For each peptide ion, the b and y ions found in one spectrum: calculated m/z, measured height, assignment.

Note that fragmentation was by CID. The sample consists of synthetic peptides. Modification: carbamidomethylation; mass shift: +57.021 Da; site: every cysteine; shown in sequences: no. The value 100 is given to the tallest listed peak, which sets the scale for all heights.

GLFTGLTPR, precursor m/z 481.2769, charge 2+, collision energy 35
#1 (171.113,7) <b(2)>
#2 (175.119,2) <y(1)>
#3 (272.172,42) <y(2)>
#4 (318.181,23) <b(3)>
#5 (373.219,69) <y(3)>
#6 (396.224,100) <y(7)^2+>
#7 (419.229,47) <b(4)>
#8 (486.303,14) <y(4)>
#9 (543.325,82) <y(5)>
#10 (589.334,49) <b(6)>
#11 (644.373,70) <y(6)>
#12 (690.382,34) <b(7)>
#13 (791.441,41) <y(7)>

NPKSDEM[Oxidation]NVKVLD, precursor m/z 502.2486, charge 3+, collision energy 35
#1 (247.129,4) <y(2)>
#2 (344.205,2) <y(6)^2+>
#3 (346.197,1) <y(3)>
#4 (409.671,15) <b(7)^2+>
#5 (417.723,5) <y(7)^2+>
#6 (427.230,3) <b(4)>
#7 (466.693,7) <b(8)^2+>
#8 (474.292,27) <y(4)>
#9 (482.244,5) <y(8)^2+>
#10 (516.227,10) <b(9)^2+>
#11 (542.257,2) <b(5)>
#12 (573.361,5) <y(5)>
#13 (580.274,5) <b(10)^2+>
#14 (583.274,1) <y(10)^2+>
#15 (629.808,52) <b(11)^2+>
#16 (647.321,2) <y(11)^2+>
#17 (671.299,3) <b(6)>
#18 (686.350,100) <b(12)^2+>
#19 (687.404,32) <y(6)>
#20 (695.848,4) <y(12)^2+>
#21 (818.335,2) <b(7)>
#22 (932.378,2) <b(8)>
#23 (1031.446,4) <b(9)>

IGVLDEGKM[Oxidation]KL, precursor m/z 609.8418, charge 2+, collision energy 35
#1 (260.197,7) <y(2)>
#2 (270.181,23) <b(3)>
#3 (361.199,2) <y(6)^2+>
#4 (383.265,7) <b(4)>
#5 (407.232,11) <y(3)>
#6 (418.713,5) <y(7)^2+>
#7 (475.255,29) <y(8)^2+>
#8 (480.247,5) <b(9)^2+>
#9 (498.292,24) <b(5)>
#10 (524.789,30) <y(9)^2+>
#11 (535.327,11) <y(4)>
#12 (544.294,74) <b(10)^2+>
#13 (553.300,100) <y(10)^2+>
#14 (592.349,31) <y(5)>
#15 (627.335,4) <b(6)>
#16 (684.356,2) <b(7)>
#17 (721.391,40) <y(6)>
#18 (812.451,16) <b(8)>
#19 (836.418,55) <y(7)>
#20 (949.502,31) <y(8)>
#21 (959.487,18) <b(9)>
#22 (1048.571,2) <y(9)>
#23 (1087.582,2) <b(10)>
#24 (1105.592,4) <y(10)>

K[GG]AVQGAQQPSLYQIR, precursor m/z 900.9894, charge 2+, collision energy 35
#1 (288.203,2) <y(2)>
#2 (314.182,4) <b(2)>
#3 (413.251,13) <b(3)>
#4 (416.262,7) <y(3)>
#5 (541.309,7) <b(4)>
#6 (555.289,2) <b(10)^2+>
#7 (579.325,16) <y(4)>
#8 (598.331,3) <b(5)>
#9 (669.368,9) <b(6)>
#10 (692.409,5) <y(5)>
#11 (693.362,1) <b(12)^2+>
#12 (744.402,4) <y(13)^2+>
#13 (779.441,7) <y(6)>
#14 (797.426,13) <b(7)>
#15 (813.934,2) <b(14)^2+>
#16 (876.494,100) <y(7)>
#17 (925.485,35) <b(8)>
#18 (1004.552,28) <y(8)>
#19 (1022.538,2) <b(9)>
#20 (1109.570,2) <b(10)>
#21 (1132.611,21) <y(9)>
#22 (1203.648,8) <y(10)>
#23 (1222.654,9) <b(11)>
#24 (1260.670,36) <y(11)>
#25 (1385.717,7) <b(12)>
#26 (1388.728,25) <y(12)>
#27 (1487.797,12) <y(13)>
#28 (1513.776,3) <b(13)>
#29 (1558.834,1) <y(14)>
#30 (1626.860,6) <b(14)>

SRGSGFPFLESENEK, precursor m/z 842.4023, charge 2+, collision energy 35
#1 (244.140,4) <b(2)>
#2 (276.155,5) <y(2)>
#3 (345.172,2) <b(7)^2+>
#4 (388.194,4) <b(4)>
#5 (390.198,20) <y(3)>
#6 (418.706,1) <b(8)^2+>
#7 (445.215,8) <b(5)>
#8 (475.248,2) <b(9)^2+>
#9 (519.241,6) <y(4)>
#10 (539.769,1) <b(10)^2+>
#11 (546.764,1) <y(9)^2+>
#12 (592.284,90) <b(6)>
#13 (606.273,69) <y(5)>
#14 (647.807,1) <b(12)^2+>
#15 (689.337,10) <b(7)>
#16 (692.325,2) <y(12)^2+>
#17 (704.828,6) <b(13)^2+>
#18 (720.836,4) <y(13)^2+>
#19 (735.316,46) <y(6)>
#20 (769.350,19) <b(14)^2+>
#21 (798.886,5) <y(14)^2+>
#22 (836.405,18) <b(8)>
#23 (848.400,4) <y(7)>
#24 (949.489,53) <b(9)>
#25 (995.468,5) <y(8)>
#26 (1078.532,100) <b(10)>
#27 (1092.521,67) <y(9)>
#28 (1165.564,12) <b(11)>
#29 (1239.589,4) <y(10)>
#30 (1294.606,39) <b(12)>
#31 (1296.611,13) <y(11)>
#32 (1383.643,2) <y(12)>
#33 (1408.649,13) <b(13)>
#34 (1440.664,12) <y(13)>
#35 (1537.692,22) <b(14)>

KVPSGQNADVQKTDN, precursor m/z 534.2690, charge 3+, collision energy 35
#1 (228.171,18) <b(2)>
#2 (248.088,4) <y(2)>
#3 (299.171,2) <b(6)^2+>
#4 (303.148,5) <y(5)^2+>
#5 (325.223,2) <b(3)>
#6 (349.135,5) <y(3)>
#7 (352.682,21) <y(6)^2+>
#8 (356.193,7) <b(7)^2+>
#9 (391.711,64) <b(8)^2+>
#10 (410.196,13) <y(7)^2+>
#11 (412.255,2) <b(4)>
#12 (445.714,7) <y(8)^2+>
#13 (449.225,43) <b(9)^2+>
#14 (469.277,2) <b(5)>
#15 (477.230,30) <y(4)>
#16 (498.759,64) <b(10)^2+>
#17 (502.736,6) <y(9)^2+>
#18 (562.788,18) <b(11)^2+>
#19 (595.276,2) <y(11)^2+>
#20 (597.336,7) <b(6)>
#21 (605.289,80) <y(5)>
#22 (626.836,9) <b(12)^2+>
#23 (638.792,2) <y(12)^2+>
#24 (677.360,24) <b(13)^2+>
#25 (687.318,44) <y(13)^2+>
#26 (704.357,31) <y(6)>
#27 (711.378,8) <b(7)>
#28 (734.873,100) <b(14)^2+>
#29 (736.852,4) <y(14)^2+>
#30 (782.416,11) <b(8)>
#31 (819.384,57) <y(7)>
#32 (890.421,3) <y(8)>
#33 (897.442,17) <b(9)>
#34 (996.511,6) <b(10)>

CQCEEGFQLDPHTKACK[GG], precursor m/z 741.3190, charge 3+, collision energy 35
#1 (211.097,1) <y(2)^2+>
#2 (246.615,2) <y(3)^2+>
#3 (261.156,10) <y(1)>
#4 (289.096,16) <b(2)>
#5 (310.663,6) <y(4)^2+>
#6 (361.187,2) <y(5)^2+>
#7 (421.186,15) <y(2)>
#8 (429.716,10) <y(6)^2+>
#9 (449.127,10) <b(3)>
#10 (478.243,100) <y(7)^2+>
#11 (492.223,5) <y(3)>
#12 (535.756,13) <y(8)^2+>
#13 (578.170,7) <b(4)>
#14 (592.298,12) <y(9)^2+>
#15 (620.318,11) <y(4)>
#16 (656.327,19) <y(10)^2+>
#17 (707.212,14) <b(5)>
#18 (721.366,22) <y(5)>
#19 (729.862,50) <y(11)^2+>
#20 (751.295,3) <b(12)^2+>
#21 (758.372,37) <y(12)^2+>
#22 (764.234,6) <b(6)>
#23 (822.894,30) <y(13)^2+>
#24 (858.425,6) <y(6)>
#25 (865.867,5) <b(14)^2+>
#26 (887.415,25) <y(14)^2+>
#27 (901.385,8) <b(15)^2+>
#28 (911.302,6) <b(7)>
#29 (955.478,39) <y(7)>
#30 (967.430,61) <y(15)^2+>
#31 (981.401,15) <b(16)^2+>
#32 (1031.459,2) <y(16)^2+>
#33 (1039.361,5) <b(8)>
#34 (1070.505,5) <y(8)>
#35 (1152.445,4) <b(9)>
#36 (1183.589,2) <y(9)>
#37 (1267.472,18) <b(10)>

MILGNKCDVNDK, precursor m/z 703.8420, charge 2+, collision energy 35
#1 (245.132,13) <b(2)>
#2 (262.140,7) <y(2)>
#3 (329.191,16) <b(6)^2+>
#4 (358.216,12) <b(3)>
#5 (375.658,2) <y(6)^2+>
#6 (376.183,12) <y(3)>
#7 (409.207,2) <b(7)^2+>
#8 (415.237,9) <b(4)>
#9 (466.720,4) <b(8)^2+>
#10 (475.251,17) <y(4)>
#11 (496.727,39) <y(8)^2+>
#12 (516.254,7) <b(9)^2+>
#13 (525.238,26) <y(9)^2+>
#14 (529.280,5) <b(5)>
#15 (573.276,18) <b(10)^2+>
#16 (581.780,100) <y(10)^2+>
#17 (590.278,23) <y(5)>
#18 (630.789,9) <b(11)^2+>
#19 (638.322,19) <y(11)^2+>
#20 (657.375,22) <b(6)>
#21 (750.309,29) <y(6)>
#22 (817.406,4) <b(7)>
#23 (878.404,3) <y(7)>
#24 (932.433,11) <b(8)>
#25 (992.447,12) <y(8)>
#26 (1031.501,14) <b(9)>
#27 (1049.468,51) <y(9)>
#28 (1145.544,9) <b(10)>
#29 (1162.552,24) <y(10)>
#30 (1260.571,10) <b(11)>
#31 (1275.636,2) <y(11)>